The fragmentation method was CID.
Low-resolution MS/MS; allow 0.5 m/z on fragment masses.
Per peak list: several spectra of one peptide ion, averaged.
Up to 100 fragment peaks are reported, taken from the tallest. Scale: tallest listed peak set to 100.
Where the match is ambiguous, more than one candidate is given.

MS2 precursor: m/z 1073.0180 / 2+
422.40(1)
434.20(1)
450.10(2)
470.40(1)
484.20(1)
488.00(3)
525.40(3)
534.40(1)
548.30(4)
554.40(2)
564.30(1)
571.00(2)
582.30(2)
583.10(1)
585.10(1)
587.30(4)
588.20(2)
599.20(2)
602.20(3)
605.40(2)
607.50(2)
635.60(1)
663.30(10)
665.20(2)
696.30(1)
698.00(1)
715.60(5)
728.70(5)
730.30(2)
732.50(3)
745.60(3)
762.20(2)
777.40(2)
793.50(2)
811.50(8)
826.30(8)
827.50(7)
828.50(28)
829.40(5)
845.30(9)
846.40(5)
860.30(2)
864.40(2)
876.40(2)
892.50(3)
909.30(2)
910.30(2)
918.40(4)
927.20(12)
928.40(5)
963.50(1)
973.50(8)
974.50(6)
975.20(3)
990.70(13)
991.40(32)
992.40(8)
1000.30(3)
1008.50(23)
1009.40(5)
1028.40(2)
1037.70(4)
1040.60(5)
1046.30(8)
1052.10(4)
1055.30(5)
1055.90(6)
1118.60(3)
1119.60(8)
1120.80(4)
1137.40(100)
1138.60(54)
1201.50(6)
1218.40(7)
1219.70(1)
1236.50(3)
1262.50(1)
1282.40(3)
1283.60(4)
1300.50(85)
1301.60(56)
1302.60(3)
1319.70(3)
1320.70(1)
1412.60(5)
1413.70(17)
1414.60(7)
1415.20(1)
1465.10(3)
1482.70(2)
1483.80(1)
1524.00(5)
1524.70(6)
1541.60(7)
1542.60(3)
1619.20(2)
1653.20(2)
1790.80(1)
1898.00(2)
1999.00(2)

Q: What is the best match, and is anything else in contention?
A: FVDNQQIYPLTYDNTWK
Match confidence: almost certain

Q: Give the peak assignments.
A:
548.30: y4
587.30: b5-NH3
588.20: b5-NH3 M+1
663.30: y5
826.30: y6
828.50: b7-NH3
829.40: b7-NH3 M+1
845.30: b7
846.40: b7 M+1
892.50: y14++
909.30: y7-H2O
927.20: y7
991.40: b8-NH3
992.40: b8-NH3 M+1
1008.50: b8
1009.40: b8 M+1
1119.60: y9-H2O
1137.40: y9
1138.60: y9 M+1
1201.50: b10-NH3
1218.40: b10
1282.40: y10-H2O
1283.60: y10-NH3
1300.50: y10
1301.60: y10 M+1
1319.70: b11
1320.70: b11 M+1
1413.70: y11
1414.60: y11 M+1
1482.70: b12
1483.80: b12 M+1
1524.70: y12-NH3
1541.60: y12
1542.60: y12 M+1

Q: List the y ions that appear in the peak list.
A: y4, y5, y6, y7, y9, y10, y11, y12 and y14.

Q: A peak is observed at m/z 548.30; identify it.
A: Ion y4 is the peak at m/z 548.30: the last 4 residues (NTWK), charge 1+.